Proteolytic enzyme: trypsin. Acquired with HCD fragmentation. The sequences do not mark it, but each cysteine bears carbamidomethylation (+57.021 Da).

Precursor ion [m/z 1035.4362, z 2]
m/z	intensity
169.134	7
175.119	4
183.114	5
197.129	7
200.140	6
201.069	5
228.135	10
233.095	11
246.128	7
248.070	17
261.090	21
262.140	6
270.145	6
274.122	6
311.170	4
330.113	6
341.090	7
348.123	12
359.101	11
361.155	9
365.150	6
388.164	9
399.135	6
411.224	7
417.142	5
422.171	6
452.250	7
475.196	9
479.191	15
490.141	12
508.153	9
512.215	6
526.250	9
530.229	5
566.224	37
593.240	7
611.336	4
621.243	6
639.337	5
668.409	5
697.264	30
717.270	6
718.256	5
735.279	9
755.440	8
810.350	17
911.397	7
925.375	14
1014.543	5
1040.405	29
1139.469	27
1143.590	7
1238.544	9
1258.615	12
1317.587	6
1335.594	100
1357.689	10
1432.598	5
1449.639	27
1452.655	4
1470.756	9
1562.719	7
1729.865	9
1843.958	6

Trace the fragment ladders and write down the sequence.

The precursor ion (m/z 1035.4362, charge 2+) has a neutral mass of 2068.858 Da.

y series read C-terminus first; origin at water plus a proton (19.018):
y2 262.140: +243.122 = perhaps D + K, or R + S (order unknown)
y3 422.171: +160.031 = C(+57.02)
y4 479.191: +57.020 = G
y5 566.224: +87.033 = S
y6 697.264: +131.040 = M
y7 810.350: +113.086 = L/I
y8 925.375: +115.025 = D
y9 1040.405: +115.030 = D
y10 1139.469: +99.064 = V
y11 1238.544: +99.075 = V
y12 1335.594: +97.050 = P
y13 1449.639: +114.045 = N
y14 1562.719: +113.080 = L/I
Beyond the last y ion, up to the whole peptide (MH+): 507.15 = an unread stretch

b series | from N-terminus | start H+ (1.007):
b2 261.090: +260.083 = perhaps E + M (order unknown)
b3 348.123: +87.033 = S
b4 508.153: +160.030 = C(+57.02)
b5 621.243: +113.090 = L/I
b6 735.279: +114.036 = N

From these steps alone: <gap 260.083>SCLNPVVDDLMSGC<gap 243.122>. I and L are not distinguished.

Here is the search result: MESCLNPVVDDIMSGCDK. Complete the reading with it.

260.083: ME, 260.083 by calculation
243.122: DK, 243.122 by calculation
Whole peptide: calculated 2068.857 Da, measured 2068.858.

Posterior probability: 99%
Marked peaks:
y2 262.140
y3 422.171
y4 479.191
y5 566.224
y6 697.264
y7 810.350
y8 925.375
y9 1040.405
y10 1139.469
y11 1238.544
y12 1335.594
y13 1449.639
y14 1562.719
b2 261.090
b3 348.123
b4 508.153
b5 621.243
b6 735.279
y12-18 1317.587
y13-17 1432.598
b3-18 330.113
b4-18 490.141
b6-18 717.270
b6-17 718.256
a2 233.095
a5 593.240
internal-PV-28 169.134
internal-PV 197.129
internal-LN-28 200.140
internal-LN 228.135
internal-CL-28 246.128
internal-SC 248.070
internal-CL 274.122
internal-NPV 311.170
internal-SCL 361.155
internal-CLN 388.164
internal-PVVD 411.224
internal-SCLN 475.196
internal-PVVDD 526.250
internal-PVVDDI 639.337